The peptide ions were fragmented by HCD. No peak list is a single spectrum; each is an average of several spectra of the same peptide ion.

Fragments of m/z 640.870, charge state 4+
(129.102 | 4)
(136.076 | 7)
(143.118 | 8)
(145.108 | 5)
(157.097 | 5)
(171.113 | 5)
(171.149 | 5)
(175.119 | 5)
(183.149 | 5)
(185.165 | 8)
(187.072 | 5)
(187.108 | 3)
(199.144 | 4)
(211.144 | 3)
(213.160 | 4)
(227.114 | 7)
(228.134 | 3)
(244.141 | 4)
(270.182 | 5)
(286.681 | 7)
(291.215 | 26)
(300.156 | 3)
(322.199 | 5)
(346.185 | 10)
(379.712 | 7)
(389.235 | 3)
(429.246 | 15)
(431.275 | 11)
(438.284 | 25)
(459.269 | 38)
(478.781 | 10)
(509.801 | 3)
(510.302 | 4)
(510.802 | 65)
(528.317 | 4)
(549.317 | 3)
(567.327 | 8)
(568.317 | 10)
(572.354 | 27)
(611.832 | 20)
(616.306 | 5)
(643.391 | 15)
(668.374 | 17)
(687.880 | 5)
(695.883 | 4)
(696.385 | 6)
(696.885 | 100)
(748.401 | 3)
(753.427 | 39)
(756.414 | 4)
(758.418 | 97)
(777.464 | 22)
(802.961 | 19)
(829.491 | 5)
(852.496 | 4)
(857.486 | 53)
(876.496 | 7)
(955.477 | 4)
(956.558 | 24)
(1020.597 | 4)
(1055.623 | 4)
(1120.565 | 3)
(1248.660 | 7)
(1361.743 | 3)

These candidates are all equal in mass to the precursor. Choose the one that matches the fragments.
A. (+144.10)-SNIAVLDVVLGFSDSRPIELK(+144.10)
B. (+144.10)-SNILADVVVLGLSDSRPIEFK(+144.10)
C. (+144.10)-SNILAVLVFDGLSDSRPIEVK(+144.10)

B, namely (+144.10)-SNILADVVVLGLSDSRPIEFK(+144.10).

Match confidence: 99%
Fragment ions:
696.885  y11^2+
758.418  b6
510.802  y7^2+
857.486  b7
753.427  y12^2+
459.269  b3
572.354  b4
291.215  y1
438.284  y2
956.558  b8
777.464  y5
611.832  y9^2+
802.961  y13^2+
668.374  y10^2+
643.391  b5
431.275  a3
568.317  y8^2+
346.185  b2
567.327  y3
185.165  int. VL-CO
143.118  int. LG-CO
171.149  int. VV-CO
829.491  a7
171.113  int. LG
687.880  y11-H2O^2+
187.072  int. AD
183.149  int. PI-CO
270.182  int. VLG
145.108  tag ion
1055.623  b9
213.160  int. VL
199.144  int. VV
244.141  int. SR
852.496  y14^2+
1020.597  y7
549.317  y3-H2O
300.156  int. LAD
228.134  int. NI
389.235  y5^2+
211.144  int. PI